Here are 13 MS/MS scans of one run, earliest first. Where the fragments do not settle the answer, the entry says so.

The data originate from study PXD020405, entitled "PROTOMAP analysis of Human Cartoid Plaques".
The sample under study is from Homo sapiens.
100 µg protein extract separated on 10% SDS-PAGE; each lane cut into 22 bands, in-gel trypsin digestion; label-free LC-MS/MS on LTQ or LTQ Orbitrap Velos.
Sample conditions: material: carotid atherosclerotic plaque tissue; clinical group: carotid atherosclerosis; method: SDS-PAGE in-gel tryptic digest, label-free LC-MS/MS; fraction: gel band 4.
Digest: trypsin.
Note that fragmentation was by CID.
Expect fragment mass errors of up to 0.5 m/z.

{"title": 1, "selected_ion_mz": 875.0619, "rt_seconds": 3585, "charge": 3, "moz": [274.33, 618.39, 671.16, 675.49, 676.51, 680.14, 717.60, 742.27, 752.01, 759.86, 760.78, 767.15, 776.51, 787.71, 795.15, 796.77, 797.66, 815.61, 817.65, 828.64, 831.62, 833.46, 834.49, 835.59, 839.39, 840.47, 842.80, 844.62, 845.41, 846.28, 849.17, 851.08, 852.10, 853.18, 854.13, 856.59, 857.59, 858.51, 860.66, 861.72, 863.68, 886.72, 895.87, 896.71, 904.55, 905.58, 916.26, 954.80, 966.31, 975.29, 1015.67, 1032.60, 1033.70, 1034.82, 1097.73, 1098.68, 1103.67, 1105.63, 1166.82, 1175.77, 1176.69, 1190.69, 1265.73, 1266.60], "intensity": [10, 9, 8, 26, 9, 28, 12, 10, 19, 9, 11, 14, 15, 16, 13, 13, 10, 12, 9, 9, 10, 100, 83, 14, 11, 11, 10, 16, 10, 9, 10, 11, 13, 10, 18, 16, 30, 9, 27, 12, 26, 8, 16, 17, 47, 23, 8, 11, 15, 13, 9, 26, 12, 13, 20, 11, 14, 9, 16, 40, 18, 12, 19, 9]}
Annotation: y2 +VR = 274.33; y5 +QTD = 618.39; y6 +G = 675.49; y7 +T = 776.51; y8 +G = 833.46; y9 +A = 904.55; y10 +Q = 1032.60; y11 +A = 1103.67; y12 +S = 1190.69; y14++ +PA = 680.14; y15++ +C(+71.04) = 767.15; y19++ = 954.80; y20++ +C(+57.02) = 1034.82; b11 = 1265.73; b13++ +PA = 717.60; b15++ +SA = 796.77; b16++ +Q = 860.66; b19++ +AGT = 975.29; b23++ = 1175.77; y14-H2O++ = 671.16; b14-H2O++ = 752.01; y6 isotope = 676.51; y9 isotope = 905.58; y10 isotope = 1033.70; b11 isotope = 1266.60
Likeliest peptide: GLKEQC(+57.02)TGGC(+57.02)C(+71.04)PASAQAGTGQTDVR
How sure: 70%
Also possible: other, 30%

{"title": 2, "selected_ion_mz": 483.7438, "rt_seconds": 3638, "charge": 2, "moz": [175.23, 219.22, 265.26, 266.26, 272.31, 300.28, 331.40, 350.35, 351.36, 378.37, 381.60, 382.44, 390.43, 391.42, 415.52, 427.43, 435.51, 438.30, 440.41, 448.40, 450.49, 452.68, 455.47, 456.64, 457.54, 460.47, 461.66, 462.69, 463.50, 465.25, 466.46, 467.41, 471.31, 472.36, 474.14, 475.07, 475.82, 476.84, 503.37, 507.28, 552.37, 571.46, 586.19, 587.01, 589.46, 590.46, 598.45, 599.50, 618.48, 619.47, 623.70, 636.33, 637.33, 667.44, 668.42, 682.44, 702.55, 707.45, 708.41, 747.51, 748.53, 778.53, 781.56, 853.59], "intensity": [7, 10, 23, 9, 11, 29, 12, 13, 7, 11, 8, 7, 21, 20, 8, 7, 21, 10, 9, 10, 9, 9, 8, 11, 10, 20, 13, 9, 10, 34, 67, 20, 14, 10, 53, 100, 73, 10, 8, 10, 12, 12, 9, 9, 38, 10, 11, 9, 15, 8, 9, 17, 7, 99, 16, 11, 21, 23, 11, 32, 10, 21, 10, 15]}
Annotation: y3 +AAR(+14.02) = 331.40; b5 = 636.33; b6 +A = 707.45; b7 +A = 778.53; p-H2O++ = 475.07; b5 isotope = 637.33; b6 isotope = 708.41
Likeliest peptide: FLSQC(+57.02)AAR(+14.02)
How sure: 45%
Also possible: FAEDLTNR as its M+1 isotope, 10%; other, 45%
Different peptides fit this precursor.

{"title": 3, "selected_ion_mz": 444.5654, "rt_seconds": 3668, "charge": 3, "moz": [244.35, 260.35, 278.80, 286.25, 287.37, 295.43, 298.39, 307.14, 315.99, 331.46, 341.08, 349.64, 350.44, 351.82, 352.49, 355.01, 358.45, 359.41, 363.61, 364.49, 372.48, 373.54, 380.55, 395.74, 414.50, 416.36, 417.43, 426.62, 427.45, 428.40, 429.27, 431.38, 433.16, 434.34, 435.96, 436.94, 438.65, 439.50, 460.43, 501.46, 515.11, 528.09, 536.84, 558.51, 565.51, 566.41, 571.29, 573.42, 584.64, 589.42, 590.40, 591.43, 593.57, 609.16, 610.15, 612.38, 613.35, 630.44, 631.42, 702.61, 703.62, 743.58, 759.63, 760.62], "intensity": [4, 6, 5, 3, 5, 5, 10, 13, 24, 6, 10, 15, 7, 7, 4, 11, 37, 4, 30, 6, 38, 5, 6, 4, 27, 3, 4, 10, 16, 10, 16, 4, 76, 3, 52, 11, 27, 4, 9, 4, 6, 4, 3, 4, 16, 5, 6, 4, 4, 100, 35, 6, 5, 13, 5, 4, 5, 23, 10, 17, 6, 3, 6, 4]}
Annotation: y2 +LK = 260.35; y4 +EA = 460.43; y5 +E = 589.42; y6 +I = 702.61; y7 +G = 759.63; y10++ +KNQ = 565.51; y11++ +S = 609.16; b5 = 573.42; b6 +G = 630.44; b6++ = 315.99; b7 +I = 743.58; b7++ = 372.48; p-H2O+++ = 438.65; y5 isotope = 590.40; b6 isotope = 631.42; y6 isotope = 703.62; y7 isotope = 760.62
Likeliest peptide: N(+0.98)SKNQGIEEALK
How sure: 40%
Also possible: NSKN(+0.98)QGIEEALK, 40%; NSKNQ(+0.98)GIEEALK, 15%
The peaks do not settle the modification site.

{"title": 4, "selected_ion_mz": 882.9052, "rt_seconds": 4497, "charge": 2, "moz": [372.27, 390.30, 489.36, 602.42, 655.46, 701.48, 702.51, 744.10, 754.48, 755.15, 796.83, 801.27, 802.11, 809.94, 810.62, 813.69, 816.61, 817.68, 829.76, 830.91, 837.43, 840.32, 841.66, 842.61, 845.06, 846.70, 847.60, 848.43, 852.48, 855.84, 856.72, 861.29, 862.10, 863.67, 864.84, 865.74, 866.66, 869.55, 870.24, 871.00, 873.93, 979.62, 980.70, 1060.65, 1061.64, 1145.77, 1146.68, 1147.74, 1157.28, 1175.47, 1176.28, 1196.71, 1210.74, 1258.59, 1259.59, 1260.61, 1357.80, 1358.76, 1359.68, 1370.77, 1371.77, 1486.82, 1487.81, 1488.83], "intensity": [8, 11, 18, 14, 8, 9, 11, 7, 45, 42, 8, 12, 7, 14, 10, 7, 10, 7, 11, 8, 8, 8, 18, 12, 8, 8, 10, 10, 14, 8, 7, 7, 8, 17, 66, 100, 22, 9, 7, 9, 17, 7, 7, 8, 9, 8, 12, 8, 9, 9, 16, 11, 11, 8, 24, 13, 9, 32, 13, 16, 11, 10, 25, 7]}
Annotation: y3 +ENK = 390.30; y4 +V = 489.36; y5 +L = 602.42; y7 +TL = 816.61; y8 +Y = 979.62; y10 +GC(+57.02) = 1196.71; y11 +C(+71.04) = 1370.77; y12++ +H = 754.48; y3-H2O = 372.27; b10-H2O = 1258.59; b10-NH3 = 1259.59; b11-H2O = 1357.80; b11-NH3 = 1358.76; b12-H2O = 1486.82; b12-NH3 = 1487.81; b13++ or y13-H2O++ = 809.94; p-H2O++ = 873.93; b10-NH3 isotope = 1260.61; b11-NH3 isotope = 1359.68; y11 isotope = 1371.77; b12-NH3 isotope = 1488.83
Likeliest peptide: QEHC(+71.04)GC(+57.02)YTLLVENK
How sure: 85%
Also possible: other, 15%

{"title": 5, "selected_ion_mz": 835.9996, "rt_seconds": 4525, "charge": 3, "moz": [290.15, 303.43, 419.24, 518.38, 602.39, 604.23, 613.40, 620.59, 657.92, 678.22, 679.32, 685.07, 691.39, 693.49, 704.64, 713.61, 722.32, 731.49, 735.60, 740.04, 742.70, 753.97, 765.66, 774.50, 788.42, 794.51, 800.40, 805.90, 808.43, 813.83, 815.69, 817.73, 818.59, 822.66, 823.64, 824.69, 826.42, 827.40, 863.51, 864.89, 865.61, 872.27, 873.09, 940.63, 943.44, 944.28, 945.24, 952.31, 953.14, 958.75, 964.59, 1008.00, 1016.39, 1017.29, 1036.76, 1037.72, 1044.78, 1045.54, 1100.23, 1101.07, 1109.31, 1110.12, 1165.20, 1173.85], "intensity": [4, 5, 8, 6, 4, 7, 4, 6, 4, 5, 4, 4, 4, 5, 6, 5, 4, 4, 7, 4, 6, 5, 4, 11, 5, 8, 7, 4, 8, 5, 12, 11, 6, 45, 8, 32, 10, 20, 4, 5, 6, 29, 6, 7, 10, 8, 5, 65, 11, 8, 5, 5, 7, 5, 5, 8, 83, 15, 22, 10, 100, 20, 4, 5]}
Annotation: -
Likeliest peptide: unknown

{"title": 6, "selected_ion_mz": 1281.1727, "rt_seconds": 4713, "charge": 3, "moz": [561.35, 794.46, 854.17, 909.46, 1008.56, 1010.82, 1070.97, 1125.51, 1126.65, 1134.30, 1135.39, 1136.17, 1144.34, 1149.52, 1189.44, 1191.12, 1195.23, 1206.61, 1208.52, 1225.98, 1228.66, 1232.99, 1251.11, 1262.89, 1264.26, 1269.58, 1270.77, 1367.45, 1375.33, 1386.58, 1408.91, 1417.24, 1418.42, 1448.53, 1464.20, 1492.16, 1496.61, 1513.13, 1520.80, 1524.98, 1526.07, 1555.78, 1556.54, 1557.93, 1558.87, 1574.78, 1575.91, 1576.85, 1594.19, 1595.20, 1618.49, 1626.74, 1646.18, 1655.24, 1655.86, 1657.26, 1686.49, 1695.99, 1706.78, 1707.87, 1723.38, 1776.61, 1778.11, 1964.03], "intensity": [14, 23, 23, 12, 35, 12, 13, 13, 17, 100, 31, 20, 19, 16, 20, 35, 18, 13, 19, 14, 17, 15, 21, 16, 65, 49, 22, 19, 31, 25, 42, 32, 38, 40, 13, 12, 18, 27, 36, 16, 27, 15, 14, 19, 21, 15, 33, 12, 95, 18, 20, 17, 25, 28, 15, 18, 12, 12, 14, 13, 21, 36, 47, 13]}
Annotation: y6 = 794.46; y7 +D = 909.46; y8 +V = 1008.56; y14 = 1706.78; y14++ = 854.17; y20++ = 1134.30; b14 = 1574.78; b26++ = 1417.24; b32++ = 1776.61; y11-NH3 = 1367.45; y14 isotope = 1707.87
Likeliest peptide: C(+57.02)VHHGGSTFSC(+57.02)AC(+57.02)LPGYAGDGHQC(+57.02)TDVDEC(+57.02)SENR as its M+1 isotope
How sure: 40%
Also possible: C(+57.02)VHHGGSTFSC(+57.02)AC(+57.02)LPGYAGDGHQ(+0.98)C(+57.02)TDVDEC(+57.02)SENR, 30%; other, 30%

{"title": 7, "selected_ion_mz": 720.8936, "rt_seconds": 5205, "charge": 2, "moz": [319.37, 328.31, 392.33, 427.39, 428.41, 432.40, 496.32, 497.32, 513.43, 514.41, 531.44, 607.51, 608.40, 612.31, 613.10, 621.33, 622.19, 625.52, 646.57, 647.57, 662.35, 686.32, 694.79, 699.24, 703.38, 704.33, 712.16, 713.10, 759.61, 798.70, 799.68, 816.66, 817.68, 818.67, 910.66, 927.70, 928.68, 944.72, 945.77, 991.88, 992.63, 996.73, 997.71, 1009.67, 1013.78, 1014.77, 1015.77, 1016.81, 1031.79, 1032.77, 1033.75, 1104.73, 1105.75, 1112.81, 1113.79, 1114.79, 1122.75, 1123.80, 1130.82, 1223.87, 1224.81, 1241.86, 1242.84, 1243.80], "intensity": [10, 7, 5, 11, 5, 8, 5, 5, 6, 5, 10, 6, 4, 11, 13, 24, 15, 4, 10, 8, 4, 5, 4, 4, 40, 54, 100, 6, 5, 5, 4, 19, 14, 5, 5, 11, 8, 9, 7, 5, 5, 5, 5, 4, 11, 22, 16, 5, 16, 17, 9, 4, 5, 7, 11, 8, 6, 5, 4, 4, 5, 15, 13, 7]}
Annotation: y3 +TAK = 319.37; y4 +L = 432.40; y5 +V = 531.44; y6 +D = 646.57; y7 +L = 759.61; y8 +G = 816.66; y9 +Q(-17.03) = 927.70; y10 +S = 1014.77; y11 +V = 1113.79; y12 +Q = 1241.86; b3 +AQQ = 328.31; b4 +V = 427.39; b6 +SQ(-17.03) = 625.52; b10 = 1009.67; b11 +L = 1122.75; y5-H2O = 513.43; y8-H2O = 798.70; y10-H2O = 996.73; y12-NH3 = 1224.81; b5-H2O = 496.32; b6-H2O = 607.51; b10-NH3 = 992.63; b11-H2O = 1104.73; b11-NH3 = 1105.75; p-H2O++ = 712.16; y9 isotope = 928.68; y10 isotope = 1015.77; y11 isotope = 1114.79; b11 isotope = 1123.80; y12 isotope = 1242.84
Likeliest peptide: AQQVSQ(-17.03)GLDVLTAK
How sure: 70%
Also possible: other, 30%

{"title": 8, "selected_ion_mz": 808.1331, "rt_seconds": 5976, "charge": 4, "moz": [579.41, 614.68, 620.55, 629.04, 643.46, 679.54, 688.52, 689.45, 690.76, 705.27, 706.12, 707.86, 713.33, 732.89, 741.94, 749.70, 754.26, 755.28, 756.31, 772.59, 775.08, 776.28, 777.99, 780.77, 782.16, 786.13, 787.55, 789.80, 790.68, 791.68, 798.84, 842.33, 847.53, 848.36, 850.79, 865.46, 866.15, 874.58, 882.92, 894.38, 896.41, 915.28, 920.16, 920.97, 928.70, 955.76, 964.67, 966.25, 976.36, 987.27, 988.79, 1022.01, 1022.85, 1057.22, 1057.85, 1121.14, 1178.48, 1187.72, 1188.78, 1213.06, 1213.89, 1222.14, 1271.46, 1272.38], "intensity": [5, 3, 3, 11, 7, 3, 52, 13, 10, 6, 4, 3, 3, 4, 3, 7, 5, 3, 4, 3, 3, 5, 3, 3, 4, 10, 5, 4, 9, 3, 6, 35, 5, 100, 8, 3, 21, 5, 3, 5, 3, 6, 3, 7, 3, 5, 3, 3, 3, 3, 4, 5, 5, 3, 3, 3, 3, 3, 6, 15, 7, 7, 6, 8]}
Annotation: y6 = 688.52; b11++ = 629.04; b7-NH3 = 842.33; b22-H2O++ = 1213.06; y6 isotope = 689.45
Likeliest peptide: QKQEEESLGQVTDQVEVN(+0.98)AQNSVPDEEAK
How sure: 30%
Also possible: QKQEEESLGQVTDQ(+0.98)VEVNAQNSVPDEEAK, 25%; QKQEEESLGQ(+0.98)VTDQVEVNAQNSVPDEEAK, 10%; QKQEEESLGQVTDQVEVNAQN(+0.98)SVPDEEAK, 5%; other, 30%
The peaks do not settle the modification site.

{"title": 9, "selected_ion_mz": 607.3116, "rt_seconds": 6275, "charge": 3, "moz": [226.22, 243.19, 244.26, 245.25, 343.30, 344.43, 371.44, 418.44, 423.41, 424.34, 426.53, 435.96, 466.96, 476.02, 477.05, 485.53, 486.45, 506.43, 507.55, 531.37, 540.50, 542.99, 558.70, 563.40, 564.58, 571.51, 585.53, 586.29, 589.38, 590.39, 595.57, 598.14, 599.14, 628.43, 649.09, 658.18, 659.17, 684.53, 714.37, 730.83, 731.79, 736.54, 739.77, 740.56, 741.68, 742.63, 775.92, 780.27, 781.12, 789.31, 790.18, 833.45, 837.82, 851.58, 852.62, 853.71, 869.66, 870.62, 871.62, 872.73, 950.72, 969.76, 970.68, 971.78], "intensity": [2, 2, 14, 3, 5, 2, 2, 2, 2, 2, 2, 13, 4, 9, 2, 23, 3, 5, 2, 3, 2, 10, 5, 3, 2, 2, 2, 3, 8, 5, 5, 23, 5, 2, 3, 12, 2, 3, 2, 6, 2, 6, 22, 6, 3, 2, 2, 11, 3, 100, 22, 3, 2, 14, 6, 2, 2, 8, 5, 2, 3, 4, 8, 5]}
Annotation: -
Likeliest peptide: unknown

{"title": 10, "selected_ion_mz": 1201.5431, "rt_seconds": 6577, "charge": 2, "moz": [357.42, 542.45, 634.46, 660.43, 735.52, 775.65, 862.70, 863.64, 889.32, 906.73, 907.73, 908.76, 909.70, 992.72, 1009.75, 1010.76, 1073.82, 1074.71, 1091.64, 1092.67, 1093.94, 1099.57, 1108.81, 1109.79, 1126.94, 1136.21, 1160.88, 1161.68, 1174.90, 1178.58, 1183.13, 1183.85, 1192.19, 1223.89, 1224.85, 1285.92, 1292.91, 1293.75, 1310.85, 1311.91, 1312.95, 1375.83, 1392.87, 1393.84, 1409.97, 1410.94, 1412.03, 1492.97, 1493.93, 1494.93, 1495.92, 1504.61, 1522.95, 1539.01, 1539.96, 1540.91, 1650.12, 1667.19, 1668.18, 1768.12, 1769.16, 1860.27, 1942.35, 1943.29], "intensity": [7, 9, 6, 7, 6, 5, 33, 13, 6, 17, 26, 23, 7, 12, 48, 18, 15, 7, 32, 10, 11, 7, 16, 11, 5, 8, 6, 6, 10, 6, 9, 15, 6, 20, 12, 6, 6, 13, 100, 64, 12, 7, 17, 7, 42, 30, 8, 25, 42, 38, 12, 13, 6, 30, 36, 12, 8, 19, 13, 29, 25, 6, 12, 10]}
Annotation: y3 +PIK = 357.42; y7 = 775.65; y8 +S = 862.70; y9 +F = 1009.75; y10 +V = 1108.81; y11 +D = 1223.89; y12 +S = 1310.85; y13 +V = 1409.97; y14 +E = 1539.01; y15 +Q = 1667.19; y16 +T = 1768.12; b9 = 1092.67; y5-NH3 = 542.45; y9-NH3 = 992.72; y12-H2O = 1292.91; y12-NH3 = 1293.75; y13-NH3 = 1392.87; y15-NH3 = 1650.12; b12-H2O = 1375.83; b13-H2O = 1522.95; y8 isotope = 863.64; y9 isotope = 1010.76; y10 isotope = 1109.79; y11 isotope = 1224.85; y12 isotope = 1311.91; y13 isotope = 1410.94; y15 isotope = 1668.18; y16 isotope = 1769.16
Likeliest peptide: (+27.99)-M(+15.99)QEAMTQEVSDVFSDTTTPIK
How sure: 25%
Also possible: (+27.99)-MQEAM(+15.99)TQEVSDVFSDTTTPIK, 20%; other, 55%
The peaks do not settle the modification site.

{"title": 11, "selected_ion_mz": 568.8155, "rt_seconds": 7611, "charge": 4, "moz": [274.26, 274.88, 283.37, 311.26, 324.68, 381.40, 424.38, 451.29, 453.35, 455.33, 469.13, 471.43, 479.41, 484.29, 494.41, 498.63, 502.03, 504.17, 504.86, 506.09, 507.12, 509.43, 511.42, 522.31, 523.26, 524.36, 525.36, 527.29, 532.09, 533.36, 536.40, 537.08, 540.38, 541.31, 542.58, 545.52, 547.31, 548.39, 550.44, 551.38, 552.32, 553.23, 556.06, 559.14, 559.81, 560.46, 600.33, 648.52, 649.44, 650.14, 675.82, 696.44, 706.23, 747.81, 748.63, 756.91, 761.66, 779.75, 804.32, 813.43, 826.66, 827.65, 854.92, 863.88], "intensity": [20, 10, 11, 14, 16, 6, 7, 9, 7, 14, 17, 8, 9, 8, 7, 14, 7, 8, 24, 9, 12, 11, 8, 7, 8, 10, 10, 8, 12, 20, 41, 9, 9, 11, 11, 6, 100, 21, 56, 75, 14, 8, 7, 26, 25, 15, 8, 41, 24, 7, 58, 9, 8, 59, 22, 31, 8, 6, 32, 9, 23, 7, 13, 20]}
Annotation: y4 = 547.31; y4++ = 274.26; y5 +T = 648.52; y6++ +I = 381.40; b4 = 504.17; b12++ = 706.23; y4 isotope = 548.39
Likeliest peptide: TEC(+57.02)IKPVVQE(+14.02)VLTITPFQR
How sure: 15%
Also possible: TEC(+57.02)IK(+14.02)PVVQEVLTITPFQR, 10%; TE(+14.02)C(+57.02)IKPVVQEVLTITPFQR, 10%; other, 65%
The peaks do not settle the modification site.

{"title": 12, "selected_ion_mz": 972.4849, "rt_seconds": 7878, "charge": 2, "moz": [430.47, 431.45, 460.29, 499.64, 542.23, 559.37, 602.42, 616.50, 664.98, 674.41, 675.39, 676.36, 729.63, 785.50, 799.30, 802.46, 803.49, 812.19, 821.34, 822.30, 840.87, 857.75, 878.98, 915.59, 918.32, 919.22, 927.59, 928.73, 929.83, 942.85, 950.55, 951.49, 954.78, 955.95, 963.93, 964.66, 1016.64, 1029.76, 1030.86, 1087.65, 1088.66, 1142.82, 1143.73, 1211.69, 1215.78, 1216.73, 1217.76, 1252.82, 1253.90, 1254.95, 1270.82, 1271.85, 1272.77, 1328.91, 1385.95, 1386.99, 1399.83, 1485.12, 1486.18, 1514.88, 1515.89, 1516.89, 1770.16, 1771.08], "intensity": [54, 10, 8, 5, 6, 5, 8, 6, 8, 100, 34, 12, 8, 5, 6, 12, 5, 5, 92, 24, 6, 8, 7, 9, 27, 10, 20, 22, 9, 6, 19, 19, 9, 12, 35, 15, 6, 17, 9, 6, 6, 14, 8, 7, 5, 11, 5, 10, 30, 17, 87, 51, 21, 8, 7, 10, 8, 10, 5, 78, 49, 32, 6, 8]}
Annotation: y4 = 430.47; y6 +AD = 616.50; y7 +L = 729.63; y8 +Q = 857.75; y9 +A = 928.73; y10 +T = 1029.76; y11 +L = 1142.82; y12 +Q = 1270.82; y13 +D = 1385.95; y14 +V = 1485.12; y15++ +R = 821.34; b3 +(+27.99)-C(+57.02)DR = 460.29; b4 +V = 559.37; b5 +D = 674.41; b6 +Q = 802.46; b7 +L = 915.59; b8 +T = 1016.64; b9 +A = 1087.65; b10 +Q = 1215.78; b11 +L = 1328.91; b11++ = 664.98; b12 +A = 1399.83; b13 +D = 1514.88; b16 +LAA = 1770.16; y12-H2O = 1252.82; y15-H2O++ = 812.19; b4-NH3 = 542.23; b6-NH3 = 785.50; p-H2O++ = 963.93; y4 isotope = 431.45; b5 isotope = 675.39; b6 isotope = 803.49; y9 isotope = 929.83; y10 isotope = 1030.86; y11 isotope = 1143.73; y12 isotope = 1271.85; y14 isotope = 1486.18; b13 isotope = 1515.89
Likeliest peptide: (+27.99)-C(+57.02)DRVDQLTAQLADLAAR
How sure: 85%
Also possible: other, 15%

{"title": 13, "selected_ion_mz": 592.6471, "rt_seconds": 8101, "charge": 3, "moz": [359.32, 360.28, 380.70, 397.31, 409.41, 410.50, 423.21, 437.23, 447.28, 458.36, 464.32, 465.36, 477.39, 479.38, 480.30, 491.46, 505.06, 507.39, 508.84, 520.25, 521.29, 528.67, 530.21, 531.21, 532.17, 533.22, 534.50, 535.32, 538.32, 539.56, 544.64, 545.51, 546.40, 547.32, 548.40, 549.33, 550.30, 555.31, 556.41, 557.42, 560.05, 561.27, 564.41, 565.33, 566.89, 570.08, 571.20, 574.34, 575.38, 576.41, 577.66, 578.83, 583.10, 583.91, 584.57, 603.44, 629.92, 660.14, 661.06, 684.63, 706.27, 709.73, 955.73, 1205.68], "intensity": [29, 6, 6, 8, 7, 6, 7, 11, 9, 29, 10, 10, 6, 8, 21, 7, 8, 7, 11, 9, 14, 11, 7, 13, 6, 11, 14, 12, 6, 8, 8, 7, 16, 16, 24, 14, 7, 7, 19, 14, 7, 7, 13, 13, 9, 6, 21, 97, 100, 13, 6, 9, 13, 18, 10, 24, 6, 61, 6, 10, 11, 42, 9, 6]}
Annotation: y3 +PDK = 359.32; y4 +V = 458.36; y5 +L = 571.20; y6 +L = 684.63; y9++ +SDA = 479.38; b11 = 1205.68; b11++ = 603.44; b12++ +L = 660.14; b13++ +V = 709.73; b5-H2O = 555.31; y3 isotope = 360.28
Likeliest peptide: C(+57.02)LVGE(+14.02)FVSDALLVPDK
How sure: 35%
Also possible: other, 65%